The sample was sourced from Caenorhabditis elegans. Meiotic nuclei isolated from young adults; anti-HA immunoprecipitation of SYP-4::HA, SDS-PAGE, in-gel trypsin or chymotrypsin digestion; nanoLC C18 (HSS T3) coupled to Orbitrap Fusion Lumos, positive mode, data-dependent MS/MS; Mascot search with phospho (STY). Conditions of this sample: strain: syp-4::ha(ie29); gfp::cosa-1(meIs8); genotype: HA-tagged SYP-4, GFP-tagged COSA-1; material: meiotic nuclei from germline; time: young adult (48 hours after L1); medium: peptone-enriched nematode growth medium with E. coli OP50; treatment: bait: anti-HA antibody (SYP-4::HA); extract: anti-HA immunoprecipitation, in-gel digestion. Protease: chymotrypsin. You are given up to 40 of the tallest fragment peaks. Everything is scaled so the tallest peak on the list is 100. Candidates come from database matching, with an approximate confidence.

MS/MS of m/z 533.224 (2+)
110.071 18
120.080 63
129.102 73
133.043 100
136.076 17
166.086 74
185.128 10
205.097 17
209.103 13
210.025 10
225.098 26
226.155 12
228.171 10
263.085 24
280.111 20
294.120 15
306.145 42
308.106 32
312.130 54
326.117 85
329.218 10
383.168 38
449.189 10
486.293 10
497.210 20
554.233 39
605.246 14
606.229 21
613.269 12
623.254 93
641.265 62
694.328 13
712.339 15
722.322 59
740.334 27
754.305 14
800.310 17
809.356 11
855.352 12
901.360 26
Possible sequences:
- SSHANGSVC(cam)F (0.99)
Intensity explained: 68%
Bond coverage: 7 of 9
Taxon: Caenorhabditis elegans
Precursor neutral mass: 1064.433 Da
Peptide ends: one end was not made by the enzyme
Order not fixed by the main ion series: S1-H3
Assignments:
- 166.086: y1 +F
- 326.117: y2 +C(cam)
- 312.130: b3 +SSH
- 383.168: b4 +A
- 497.210: b5 +N
- 554.233: b6 +G
- 641.265: b7 +S
- 740.334: b8 +V
- 308.106: y2-H2O
- 294.120: b3-H2O
- 623.254: b7-H2O
- 722.322: b8-H2O
- 613.269: a7
- 712.339: a8
- 209.103: internal HA
- 225.098: internal SH
- 110.071: H immonium
- 120.080: F immonium
- 133.043: C(cam) immonium